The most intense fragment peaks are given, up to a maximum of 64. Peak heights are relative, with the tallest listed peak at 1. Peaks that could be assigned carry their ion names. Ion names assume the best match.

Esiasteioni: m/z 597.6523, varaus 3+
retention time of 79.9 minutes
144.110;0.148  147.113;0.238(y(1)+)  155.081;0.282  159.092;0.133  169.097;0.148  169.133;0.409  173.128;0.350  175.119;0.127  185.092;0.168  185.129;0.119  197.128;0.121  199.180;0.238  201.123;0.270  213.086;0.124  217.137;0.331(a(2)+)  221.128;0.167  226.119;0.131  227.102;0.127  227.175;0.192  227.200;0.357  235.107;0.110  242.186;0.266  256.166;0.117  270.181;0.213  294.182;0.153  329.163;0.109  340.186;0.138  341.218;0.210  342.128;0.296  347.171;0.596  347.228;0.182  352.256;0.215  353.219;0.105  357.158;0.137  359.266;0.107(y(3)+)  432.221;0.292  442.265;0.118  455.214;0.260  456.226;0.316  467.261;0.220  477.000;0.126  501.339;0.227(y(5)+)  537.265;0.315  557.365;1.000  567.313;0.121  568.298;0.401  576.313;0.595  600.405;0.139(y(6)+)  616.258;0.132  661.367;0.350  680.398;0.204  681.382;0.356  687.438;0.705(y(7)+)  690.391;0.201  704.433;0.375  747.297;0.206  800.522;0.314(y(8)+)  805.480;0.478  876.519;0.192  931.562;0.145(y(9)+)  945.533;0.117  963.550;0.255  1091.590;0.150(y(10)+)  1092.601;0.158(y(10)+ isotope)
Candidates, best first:
1) LMPAGMVC[+57.0215]MLSVAALVK, probability 0.99
PTMs: carbamidomethylation on C8
Elemental formula: C78H139N19O20S4
Theoretical neutral mass: 1789.9327 Da
Explained intensity: 16%
Measured neutral mass: 1789.935 Da

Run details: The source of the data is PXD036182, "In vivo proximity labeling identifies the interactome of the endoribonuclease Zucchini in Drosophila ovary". The sample material stems from Drosophila melanogaster. Sample conditions: material: ovary; genotype: transgenic Zucchini-TurboID; treatment: bait: Zucchini-TurboID; extract: streptavidin-enriched biotinylated peptides. Digestion of the proteins employed trypsin. Note that the data were acquired on Orbitrap Eclipse with HCD fragmentation.